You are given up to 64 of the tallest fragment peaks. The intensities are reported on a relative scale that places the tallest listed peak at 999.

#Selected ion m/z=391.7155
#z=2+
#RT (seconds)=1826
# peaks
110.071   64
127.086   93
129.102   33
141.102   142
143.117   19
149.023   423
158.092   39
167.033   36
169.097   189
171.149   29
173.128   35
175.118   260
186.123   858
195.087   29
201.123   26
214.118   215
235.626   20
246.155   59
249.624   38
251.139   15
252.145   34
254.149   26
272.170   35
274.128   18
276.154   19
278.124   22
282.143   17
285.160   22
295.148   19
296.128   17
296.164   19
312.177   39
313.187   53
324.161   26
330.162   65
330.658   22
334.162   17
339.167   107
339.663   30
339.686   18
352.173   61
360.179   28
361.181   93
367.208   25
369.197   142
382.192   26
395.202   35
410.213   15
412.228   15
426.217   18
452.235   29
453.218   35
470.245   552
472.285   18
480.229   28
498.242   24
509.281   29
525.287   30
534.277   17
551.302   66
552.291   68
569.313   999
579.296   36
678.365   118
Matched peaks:
- 110.071: imm. H
- 158.092: y1-17
- 173.128: VT-28 internal
- 175.118: y1
- 186.123: a2
- 195.087: GH internal
- 201.123: VT internal
- 214.118: b2
- 235.626: y4^2
- 276.154: y5-18^2
- 285.160: y5^2
- 295.148: y2-17
- 312.177: y2
- 313.187: b3
- 352.173: y3-17
- 369.197: y3
- 395.202: VTGH internal
- 452.235: y4-18
- 453.218: y4-17
- 470.245: y4
- 551.302: y5-18
- 552.291: y5-17
- 569.313: y5
Leading candidate: NVVTGHR
Certainty: 98%
Modified residues: none
Elemental formula: C32H55N13O10
Calculated mass: 781.4195 Da
Mass error: -3.9 ppm
Explained intensity: 64%
From protein: DDB1- and CUL4-associated factor 4 (DCAF4, Q8WV16)
Protein positions: 312-318
Species: Homo sapiens
Observed mass: 781.416 Da
Order taken from the database: N1-V2

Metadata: Sample from Homo sapiens. Fragmentation | HCD.